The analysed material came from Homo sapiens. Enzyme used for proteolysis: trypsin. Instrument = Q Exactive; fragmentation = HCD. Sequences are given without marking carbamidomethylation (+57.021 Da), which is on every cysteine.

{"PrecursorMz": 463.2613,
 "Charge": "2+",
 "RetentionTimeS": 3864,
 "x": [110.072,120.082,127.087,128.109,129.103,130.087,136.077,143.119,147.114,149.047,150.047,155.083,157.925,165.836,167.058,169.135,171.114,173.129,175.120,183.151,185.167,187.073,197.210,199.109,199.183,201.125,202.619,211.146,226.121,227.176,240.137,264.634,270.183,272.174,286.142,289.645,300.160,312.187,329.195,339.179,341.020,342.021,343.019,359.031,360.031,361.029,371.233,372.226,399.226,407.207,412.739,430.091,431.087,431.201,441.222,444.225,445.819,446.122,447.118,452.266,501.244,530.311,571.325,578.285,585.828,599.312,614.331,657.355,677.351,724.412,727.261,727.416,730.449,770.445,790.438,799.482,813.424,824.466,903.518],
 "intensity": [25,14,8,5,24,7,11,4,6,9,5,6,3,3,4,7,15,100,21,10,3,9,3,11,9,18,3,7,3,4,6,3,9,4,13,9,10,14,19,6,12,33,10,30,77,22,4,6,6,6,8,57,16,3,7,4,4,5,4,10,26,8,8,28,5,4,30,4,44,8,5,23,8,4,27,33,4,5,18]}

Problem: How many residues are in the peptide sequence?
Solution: 9 residues.

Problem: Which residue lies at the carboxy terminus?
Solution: Arginine, written R.

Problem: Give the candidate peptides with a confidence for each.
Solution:
1) TPLLGDGPR [0.99]

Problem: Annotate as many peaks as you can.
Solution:
m/z 171.114: a2
m/z 175.120: y1
m/z 199.109: b2
m/z 272.174: y2
m/z 329.195: y3
m/z 412.739: y8++
m/z 444.225: y4
m/z 501.244: y5
m/z 614.331: y6
m/z 727.416: y7
m/z 824.466: y8
Probably co-isolated: TVEGVLIVHEHR (3+), giving b2 201.125, y3 441.222, y4 578.285, y5 677.351, y6 790.438, y7 903.518